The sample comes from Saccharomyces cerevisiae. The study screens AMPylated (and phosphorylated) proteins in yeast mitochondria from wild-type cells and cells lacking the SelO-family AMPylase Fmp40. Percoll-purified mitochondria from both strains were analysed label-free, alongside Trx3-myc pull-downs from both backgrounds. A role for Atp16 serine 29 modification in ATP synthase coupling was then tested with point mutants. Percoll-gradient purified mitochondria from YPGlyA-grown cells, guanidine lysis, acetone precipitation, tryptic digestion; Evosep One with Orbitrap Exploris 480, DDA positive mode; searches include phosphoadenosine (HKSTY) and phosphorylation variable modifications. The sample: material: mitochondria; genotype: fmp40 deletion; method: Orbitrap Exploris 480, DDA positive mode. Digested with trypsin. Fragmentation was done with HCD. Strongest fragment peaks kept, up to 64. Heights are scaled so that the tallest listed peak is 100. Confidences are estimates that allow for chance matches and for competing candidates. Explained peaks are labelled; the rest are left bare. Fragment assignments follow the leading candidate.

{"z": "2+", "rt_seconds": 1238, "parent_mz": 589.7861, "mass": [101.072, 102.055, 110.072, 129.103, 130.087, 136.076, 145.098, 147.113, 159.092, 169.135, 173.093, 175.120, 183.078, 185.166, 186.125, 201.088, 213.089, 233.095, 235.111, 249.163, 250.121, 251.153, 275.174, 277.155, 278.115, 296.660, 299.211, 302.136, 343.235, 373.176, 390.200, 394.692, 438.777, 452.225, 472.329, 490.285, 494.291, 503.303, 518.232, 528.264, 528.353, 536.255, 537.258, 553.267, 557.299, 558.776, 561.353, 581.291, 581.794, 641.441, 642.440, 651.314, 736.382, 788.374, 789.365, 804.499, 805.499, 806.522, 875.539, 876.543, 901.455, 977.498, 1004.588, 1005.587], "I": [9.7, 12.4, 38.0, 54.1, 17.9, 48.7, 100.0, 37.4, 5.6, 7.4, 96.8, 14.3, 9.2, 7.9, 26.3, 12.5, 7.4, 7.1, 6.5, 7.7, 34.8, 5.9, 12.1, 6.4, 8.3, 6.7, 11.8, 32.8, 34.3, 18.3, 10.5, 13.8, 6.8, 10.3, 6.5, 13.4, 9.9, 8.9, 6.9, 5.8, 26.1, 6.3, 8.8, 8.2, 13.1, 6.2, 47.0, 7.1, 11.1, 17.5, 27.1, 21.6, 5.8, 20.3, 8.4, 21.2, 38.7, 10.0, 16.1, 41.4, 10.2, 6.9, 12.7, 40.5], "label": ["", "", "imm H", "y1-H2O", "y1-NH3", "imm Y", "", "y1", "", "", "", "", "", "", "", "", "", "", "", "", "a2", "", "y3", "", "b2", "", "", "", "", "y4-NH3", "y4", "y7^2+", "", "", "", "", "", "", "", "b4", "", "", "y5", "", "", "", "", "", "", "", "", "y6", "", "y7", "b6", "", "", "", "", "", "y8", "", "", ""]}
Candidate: NYLHNFN[Deamidated]GAK
Certainty: almost certain
Modifications: deamidation on N7
Elemental formula: C53H75N15O16
Error: +5.1 ppm
Explained intensity: 30%
Protein: Large ribosomal subunit protein bL9m (MRPL50, P53724)
Measured neutral mass: 1177.558 Da